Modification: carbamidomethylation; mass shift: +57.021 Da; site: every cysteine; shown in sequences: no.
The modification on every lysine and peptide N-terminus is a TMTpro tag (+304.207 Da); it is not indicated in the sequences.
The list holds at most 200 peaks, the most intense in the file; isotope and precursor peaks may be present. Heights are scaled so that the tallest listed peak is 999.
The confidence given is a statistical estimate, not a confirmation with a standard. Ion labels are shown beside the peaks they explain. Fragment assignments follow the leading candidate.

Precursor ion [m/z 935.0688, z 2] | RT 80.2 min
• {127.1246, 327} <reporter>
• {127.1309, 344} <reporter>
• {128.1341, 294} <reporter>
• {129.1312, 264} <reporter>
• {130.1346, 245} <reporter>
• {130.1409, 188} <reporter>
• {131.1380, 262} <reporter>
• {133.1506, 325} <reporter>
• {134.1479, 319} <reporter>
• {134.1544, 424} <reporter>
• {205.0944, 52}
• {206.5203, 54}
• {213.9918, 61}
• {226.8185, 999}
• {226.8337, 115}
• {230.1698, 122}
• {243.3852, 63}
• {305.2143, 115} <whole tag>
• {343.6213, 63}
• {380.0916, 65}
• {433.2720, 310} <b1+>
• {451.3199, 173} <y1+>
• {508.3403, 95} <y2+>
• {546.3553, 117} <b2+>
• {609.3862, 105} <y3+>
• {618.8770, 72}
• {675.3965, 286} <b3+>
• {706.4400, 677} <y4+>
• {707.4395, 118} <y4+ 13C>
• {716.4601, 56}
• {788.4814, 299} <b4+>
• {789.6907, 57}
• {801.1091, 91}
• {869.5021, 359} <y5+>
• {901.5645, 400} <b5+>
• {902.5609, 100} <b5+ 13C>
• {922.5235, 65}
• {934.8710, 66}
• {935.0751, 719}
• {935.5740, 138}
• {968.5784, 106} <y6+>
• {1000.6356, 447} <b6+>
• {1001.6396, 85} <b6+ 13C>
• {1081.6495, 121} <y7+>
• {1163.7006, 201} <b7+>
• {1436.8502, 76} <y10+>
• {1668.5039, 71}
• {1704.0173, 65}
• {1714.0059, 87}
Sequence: QIEILVYPTGK
Estimated probability: 99%
PTMs: only the fixed ones
Theoretical neutral mass: 1868.1268 Da
Intensity explained: 70%
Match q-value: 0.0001
Organism: Bdellovibrio bacteriovorus
Precursor neutral mass: 1868.123 Da
Stretches of unproven order: none

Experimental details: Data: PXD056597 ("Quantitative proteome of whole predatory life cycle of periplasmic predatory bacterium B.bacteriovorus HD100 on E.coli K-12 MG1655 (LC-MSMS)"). Species of origin: Bdellovibrio bacteriovorus HD100. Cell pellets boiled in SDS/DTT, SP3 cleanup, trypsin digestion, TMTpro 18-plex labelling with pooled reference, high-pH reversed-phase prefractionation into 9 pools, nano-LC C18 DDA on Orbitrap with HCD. Recorded for this sample: strain: HD100 and K-12 MG1655; material: cell pellet; genotype: wild type; medium: Ca/HEPES buffer. Digestion enzyme: trypsin. Instrument | Orbitrap Fusion Lumos.